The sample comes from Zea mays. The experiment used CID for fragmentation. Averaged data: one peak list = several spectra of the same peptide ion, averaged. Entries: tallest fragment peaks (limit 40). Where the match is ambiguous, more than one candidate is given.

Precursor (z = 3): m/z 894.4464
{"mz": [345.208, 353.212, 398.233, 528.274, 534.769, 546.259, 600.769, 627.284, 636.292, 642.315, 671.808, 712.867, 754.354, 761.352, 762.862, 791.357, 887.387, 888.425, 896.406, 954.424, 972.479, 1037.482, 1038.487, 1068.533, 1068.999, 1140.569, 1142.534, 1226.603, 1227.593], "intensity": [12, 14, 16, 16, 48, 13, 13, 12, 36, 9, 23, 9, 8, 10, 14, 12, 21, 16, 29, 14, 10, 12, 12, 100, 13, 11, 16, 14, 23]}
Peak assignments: {"y4": 546.259, "y6": 761.352, "y9": 1068.533, "y9(2+)": 534.769, "y11": 1226.603, "y19(2+)": 1068.999, "y20(2+)": 1142.534, "y22(2+)": 1227.593, "b4": 398.233, "b9": 1037.482, "b5-17": 528.274, "precursor-18(3+)": 888.425, "b9 M+1": 1038.487}
Top candidate: QVGIFYEEAYAALSAPPLSQHFDK
Assignment confidence: good, 90%
Elemental formula: C125H181N29O37
Calculated mass: 2680.3173 Da
Backbone bonds with an ion: 8 of 23